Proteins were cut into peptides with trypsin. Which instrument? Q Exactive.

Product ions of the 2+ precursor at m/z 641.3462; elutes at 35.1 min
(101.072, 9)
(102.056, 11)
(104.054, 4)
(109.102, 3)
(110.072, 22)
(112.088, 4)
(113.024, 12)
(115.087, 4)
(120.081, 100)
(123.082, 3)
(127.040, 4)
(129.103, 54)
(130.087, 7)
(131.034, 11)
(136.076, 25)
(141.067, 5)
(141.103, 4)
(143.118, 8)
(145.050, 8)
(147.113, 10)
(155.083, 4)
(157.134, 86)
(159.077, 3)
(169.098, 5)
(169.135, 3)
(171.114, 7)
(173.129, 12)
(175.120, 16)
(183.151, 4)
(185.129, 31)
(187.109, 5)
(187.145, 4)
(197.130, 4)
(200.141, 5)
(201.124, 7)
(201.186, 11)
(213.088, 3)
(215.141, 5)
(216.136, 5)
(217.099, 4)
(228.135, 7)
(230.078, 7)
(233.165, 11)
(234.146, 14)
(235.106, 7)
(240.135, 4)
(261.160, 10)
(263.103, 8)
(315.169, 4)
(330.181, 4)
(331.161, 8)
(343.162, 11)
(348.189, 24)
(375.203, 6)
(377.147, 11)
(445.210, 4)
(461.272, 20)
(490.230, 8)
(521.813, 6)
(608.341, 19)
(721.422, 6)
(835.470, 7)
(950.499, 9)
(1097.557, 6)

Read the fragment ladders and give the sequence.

Converting the precursor at m/z 641.3462 (2+) to neutral mass gives 1280.678 Da.

y series read C-terminus first; origin at water plus a proton (19.018):
y1 147.113: +128.095 = K
y2 234.146: +87.033 = S
y3 348.189: +114.043 = N
y4 461.272: +113.083 = L/I
y5 608.341: +147.069 = F
y6 721.422: +113.081 = L/I
y7 835.470: +114.048 = N
y8 950.499: +115.029 = D
y9 1097.557: +147.058 = F
Step from the last y ion to MH+: 184.13 = tentatively A + L/I, order unknown

The steps fix [184.13 Da]FDNLFLNSK, where a mass stands for residues that they leave open. I and L are not distinguished.

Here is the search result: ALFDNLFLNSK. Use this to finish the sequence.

184.13 Da is AL, whose residues add up to 184.121.
Whole peptide: calculated 1280.676 Da, measured 1280.678.

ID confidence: 99%
Matched peaks: F immonium = 120.081, y1-H2O = 129.103, y1-NH3 = 130.087, y1 = 147.113, a2 = 157.134, b2 = 185.129, internal NL-CO = 200.141, y2-H2O = 216.136, internal NL = 228.135, internal DN = 230.078, internal LF-CO = 233.165, y2 = 234.146, internal FD-CO = 235.106, internal LF = 261.160, internal FD = 263.103, internal LNS = 315.169, y3-H2O = 330.181, y3-NH3 = 331.161, internal DNL = 343.162, y3 = 348.189, internal NLF = 375.203, internal FDN = 377.147, y4 = 461.272, internal LFDN = 490.230, y5 = 608.341, y6 = 721.422, y7 = 835.470, y8 = 950.499, y9 = 1097.557